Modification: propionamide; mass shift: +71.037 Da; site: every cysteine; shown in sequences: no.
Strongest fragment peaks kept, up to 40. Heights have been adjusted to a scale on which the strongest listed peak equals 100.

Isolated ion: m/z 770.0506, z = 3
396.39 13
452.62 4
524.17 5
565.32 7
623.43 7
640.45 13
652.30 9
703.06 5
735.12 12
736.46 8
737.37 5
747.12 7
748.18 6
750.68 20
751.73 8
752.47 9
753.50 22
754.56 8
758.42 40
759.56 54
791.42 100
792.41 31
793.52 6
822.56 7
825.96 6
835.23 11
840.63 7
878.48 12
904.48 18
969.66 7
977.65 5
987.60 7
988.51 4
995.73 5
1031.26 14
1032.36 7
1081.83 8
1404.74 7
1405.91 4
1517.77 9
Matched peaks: 791.42 (y7+); 759.56 (b14++); 792.41 (y7+ 13C); 753.50 (b7+); 750.68 (b14-H2O++); 904.48 (y8+); 1031.26 (b19++); 640.45 (b6+); 396.39 (y7++); 735.12 (y13++); 835.23 (y15++); 652.30 (y12-H2O++); 1517.77 (b14+); 754.56 (b7+ 13C); 736.46 (b7-NH3+); 840.63 (b8+); 1404.74 (b13+); 987.60 (b9+); 969.66 (b9-H2O+); 623.43 (b6-NH3+); 565.32 (y5+); 822.56 (b8-H2O+); 825.96 (y15-H2O++); 995.73 (b18++); 703.06 (b13++); 737.37 (b7-NH3+ 13C); 977.65 (y18++); 988.51 (b9+ 13C); 1405.91 (b13+ 13C)
Peptide call: QLLDAVLSFSSDQLPEDMATK
Reliability: fairly confident
Theoretical neutral mass: 2307.1304 Da; Error: -0.2 ppm; Share of listed intensity explained: 79%; Cleavages seen: 10 of 20; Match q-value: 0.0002; Observed mass: 2307.130 Da; Order not fixed by the main ion series: Q1-L3, D4-V6, S10-Q13, P15-E16, D17-M18, T20-K21

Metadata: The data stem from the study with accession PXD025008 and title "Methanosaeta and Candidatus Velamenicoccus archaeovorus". Experimental condition: run type: fraction series; organism: Methanosaeta and Candidatus Velamenicoccus archaeovorus (enrichment culture); material: cells; medium: methanogenic medium with limonene as carbon source; extract: 10 000 S pellet (10kS cells); fraction: gel slice 04. Protein digestion was performed with trypsin. Acquisition: CID on LTQ Orbitrap Velos. Low-resolution MS/MS; allow 0.5 m/z on fragment masses.